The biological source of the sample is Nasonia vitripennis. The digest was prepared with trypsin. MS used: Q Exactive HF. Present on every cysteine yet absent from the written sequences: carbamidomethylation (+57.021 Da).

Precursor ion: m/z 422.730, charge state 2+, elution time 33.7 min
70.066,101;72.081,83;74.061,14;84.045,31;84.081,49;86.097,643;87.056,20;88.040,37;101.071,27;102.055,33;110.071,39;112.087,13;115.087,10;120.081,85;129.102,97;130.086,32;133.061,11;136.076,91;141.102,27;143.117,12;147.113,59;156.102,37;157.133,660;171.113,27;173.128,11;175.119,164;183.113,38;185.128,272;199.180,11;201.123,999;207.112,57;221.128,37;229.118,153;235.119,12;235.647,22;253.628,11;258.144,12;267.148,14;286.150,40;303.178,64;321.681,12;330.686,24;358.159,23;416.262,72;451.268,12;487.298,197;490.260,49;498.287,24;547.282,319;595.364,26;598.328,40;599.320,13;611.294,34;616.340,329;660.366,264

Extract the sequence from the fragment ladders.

Taking the precursor at m/z 422.730 with its charge of 2+, we get a neutral mass of 843.445 Da.

The y-ion series, read from the C-terminus, with a start of 19.018 (water plus a proton):
y1 175.119: +156.101 = R
y2 303.178: +128.059 = Q
y3 416.262: +113.084 = L/I
y4 487.298: +71.036 = A
y5 616.340: +129.042 = E
Remainder from the last y ion to MH+: 228.11 = perhaps D + L/I, or E + V, or M + P (order unknown)

b series | from N-terminus | start H+ (1.007):
b2 229.118: +228.111 = perhaps D + L/I, or E + V, or M + P (order unknown)
b3 358.159: +129.041 = E

The steps fix (228.111 Da)EALQR, where a mass stands for residues that they leave open. Each L may be isoleucine.

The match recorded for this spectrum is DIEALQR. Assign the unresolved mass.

DI accounts for the 228.111 gap (calc. 228.111).
The peptide's calculated mass is 843.445 Da.

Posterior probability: 99%
Explained peaks: 84.045 [E-H2O immonium]; 86.097 [L/I immonium]; 88.040 [a_1]; 101.071 [Q immonium]; 102.055 [E immonium]; 112.087 [R-NH3 immonium]; 157.133 [int AL-CO]; 175.119 [y_1]; 185.128 [int AL]; 201.123 [a_2]; 229.118 [b_2]; 286.150 [y_2-NH3]; 303.178 [y_2]; 358.159 [b_3]; 416.262 [y_3]; 487.298 [y_4]; 598.328 [y_5-H2O]; 616.340 [y_5]